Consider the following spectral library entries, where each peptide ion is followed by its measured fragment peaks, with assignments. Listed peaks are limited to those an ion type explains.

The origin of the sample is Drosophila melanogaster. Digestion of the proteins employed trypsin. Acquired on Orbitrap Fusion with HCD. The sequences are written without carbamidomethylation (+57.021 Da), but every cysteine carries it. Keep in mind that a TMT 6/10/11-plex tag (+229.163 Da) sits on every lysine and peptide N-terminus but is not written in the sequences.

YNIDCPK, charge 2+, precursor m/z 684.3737
230.170	100	tag ion
365.238	9	a1
376.275	29	y1
393.233	15	b1
473.328	40	y2
479.280	3	a2
507.276	28	b2
592.363	7	a3
620.359	9	b3
633.358	35	y3
675.858	8	p-NH3++
735.386	46	b4
748.383	14	y4
861.470	6	y5
867.423	14	a5
895.415	9	b5
975.512	8	y6
Confidence: 0.99

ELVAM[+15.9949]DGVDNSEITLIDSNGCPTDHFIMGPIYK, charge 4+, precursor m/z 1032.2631
110.071	31	imm. H
136.075	19	imm. Y
187.144	25	int IT-CO
197.128	13	int IT-H2O
202.082	19	int NS
215.139	24	int IT
230.169	70	tag ion
299.098	17	int DNS-H2O
317.109	13	int DNS
359.212	20	b1
376.275	95	y1
451.194	19	int PTDH
472.297	39	b2
539.338	73	y2
543.368	20	a3
571.365	90	b3
598.260	13	int PTDHF
642.401	100	b4
725.438	12	b5-CH4SO
749.472	36	y4
789.434	32	b5
806.497	75	y5
824.438	17	y12++
824.942	20	y12++ iso1
840.464	18	b6-CH4SO
897.486	13	b7-CH4SO
904.463	13	b6
937.534	47	y6
961.486	26	b7
1050.621	47	y7
1060.550	44	b8
1091.019	16	y17++
1111.583	14	b9-CH4SO
1175.574	19	b9
1197.685	29	y8
1334.752	18	y9
Confidence: 0.99

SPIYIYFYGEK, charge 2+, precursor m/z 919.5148
120.081	26	imm. F
136.076	27	imm. Y
183.149	16	int PI-CO
211.144	20	int PI
230.169	100	tag ion
289.207	17	a1
317.201	30	b1
374.207	20	int PIY
376.275	39	y1
487.291	7	int PIYI
499.345	14	a3
505.319	9	y2
527.339	23	b3
562.339	16	y3
662.409	9	a4
690.402	39	b4
725.404	32	y4
775.493	12	a5
803.487	17	b5
872.472	21	y5
966.551	16	b6
1035.532	23	y6
1113.623	8	b7
1148.622	16	y7
1311.685	14	y8
Confidence: 0.99

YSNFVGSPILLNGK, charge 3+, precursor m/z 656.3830
120.081	57	imm. F
183.149	59	int PI-CO
211.144	17	int PI
230.170	66	tag ion
324.229	14	int PIL
376.275	39	y1
433.298	50	y2
547.338	100	y3
594.308	54	b3
713.383	18	a4
741.377	70	b4
773.505	23	y5
840.442	18	b5
966.492	21	b7-H2O
984.497	42	b7
Confidence: 0.99

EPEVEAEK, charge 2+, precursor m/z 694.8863
230.170	100	tag ion
326.170	3	int PEV
331.218	25	a1
359.212	30	b1
376.275	24	y1
455.212	3	int PEVE
487.307	3	y2-H2O
505.318	6	y2
557.312	3	a3
576.355	11	y3
585.307	9	b3
684.375	3	b4
685.885	3	p-H2O++
687.385	3	y4-H2O
705.397	8	y4
804.466	6	y5
813.419	6	b5
884.458	3	b6
933.507	3	y6
1013.498	4	b7
1030.562	26	y7
Confidence: 0.99

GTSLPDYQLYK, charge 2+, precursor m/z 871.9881
136.076	25	imm. Y
213.087	16	int PD
230.170	100	tag ion
259.197	5	a1
287.192	10	b1
292.129	6	int YQ
360.244	17	a2
376.150	9	int PDY
376.275	55	y1
388.239	22	b2
405.212	4	int YQL
447.277	22	a3
457.261	15	b3-H2O
475.271	84	b3
504.208	25	int PDYQ
539.339	56	y2
560.361	57	a4
570.344	12	b4-H2O
588.356	87	b4
617.294	8	int PDYQL
652.422	29	y3
763.457	9	y4-NH3
780.481	15	y4
800.435	77	b6
862.986	11	p-H2O++
935.503	7	a7
943.545	41	y5
963.499	22	b7
1058.574	7	y6
1063.564	8	a8
1091.558	43	b8
1137.611	5	y7-H2O
1155.625	86	y7
1204.640	12	b9
1268.708	6	y8
1339.707	5	a10
1367.710	7	b10
Confidence: 0.99